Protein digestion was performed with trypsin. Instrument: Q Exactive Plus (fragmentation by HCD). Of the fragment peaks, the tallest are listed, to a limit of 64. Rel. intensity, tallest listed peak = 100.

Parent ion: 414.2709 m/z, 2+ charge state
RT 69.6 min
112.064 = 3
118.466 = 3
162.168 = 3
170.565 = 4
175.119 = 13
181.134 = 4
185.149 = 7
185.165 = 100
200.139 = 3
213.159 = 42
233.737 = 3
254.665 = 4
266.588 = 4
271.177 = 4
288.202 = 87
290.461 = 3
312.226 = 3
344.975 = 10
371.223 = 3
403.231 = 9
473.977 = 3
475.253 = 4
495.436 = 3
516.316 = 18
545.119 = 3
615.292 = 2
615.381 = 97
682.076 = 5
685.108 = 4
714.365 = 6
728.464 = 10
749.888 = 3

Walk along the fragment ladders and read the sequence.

The precursor ion (m/z 414.2709, charge 2+) has a neutral mass of 826.527 Da.

y-ion ladder, read starting at the C-terminus, from H2O plus a proton (19.018):
y1 175.119: +156.101 = R
y2 288.202: +113.083 = L/I
y3 403.231: +115.029 = D
y4 516.316: +113.085 = L/I
y5 615.381: +99.065 = V
y6 728.464: +113.083 = L/I
Going from the last y ion to the whole peptide (MH+): 99.07 = V

b series read N-terminus first; origin at a proton (1.007):
b2 213.159: +212.152 = a gap (could be L/I + V, in either order)
b3 312.226: +99.067 = V

The spectrum matches VIVLDIR, whose calculated mass is 826.528 Da. These steps cannot tell L from I.

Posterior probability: 0.99
Fragment matches:
175.119 → y1
185.165 → a2
213.159 → b2
271.177 → y2-17
288.202 → y2
312.226 → b3
403.231 → y3
516.316 → y4
615.381 → y5
728.464 → y6